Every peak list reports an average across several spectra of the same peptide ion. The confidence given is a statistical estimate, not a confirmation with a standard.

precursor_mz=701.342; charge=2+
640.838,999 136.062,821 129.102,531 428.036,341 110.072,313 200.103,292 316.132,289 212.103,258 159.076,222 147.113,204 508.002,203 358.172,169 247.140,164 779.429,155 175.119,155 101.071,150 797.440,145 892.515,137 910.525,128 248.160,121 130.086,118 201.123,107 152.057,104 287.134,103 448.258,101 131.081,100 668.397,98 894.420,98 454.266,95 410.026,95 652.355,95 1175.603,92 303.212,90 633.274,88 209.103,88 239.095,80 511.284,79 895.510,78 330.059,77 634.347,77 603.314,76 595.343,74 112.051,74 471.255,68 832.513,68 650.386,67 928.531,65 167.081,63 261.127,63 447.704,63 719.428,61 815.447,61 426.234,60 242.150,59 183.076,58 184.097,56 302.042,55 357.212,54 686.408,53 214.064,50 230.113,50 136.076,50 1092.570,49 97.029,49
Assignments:
101.071 Imm-Q
129.102 y(1)-H2O
130.086 y(1)-NH3
136.076 Imm-Y
147.113 y(1)
447.704 y(9) 2+
652.355 p-H3PO4 2+
894.420 y(9)
1092.570 y(11)
1175.603 y(12)-H3PO4
Best candidate: KT[Phospho]VVADGVGQGYK
P(correct): 0.90
Molecular formula: C58H97N16O22P | Calculated monoisotopic mass: 1400.6701 Da | Share of listed intensity explained: 16% | Bond coverage: 3 of 12 | From protein: UPF0325 protein YaeH (yaeH, P62768) | Order taken from the database: K1-T2, A5-Y12

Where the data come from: This one is from Escherichia coli. Fragmentation: HCD.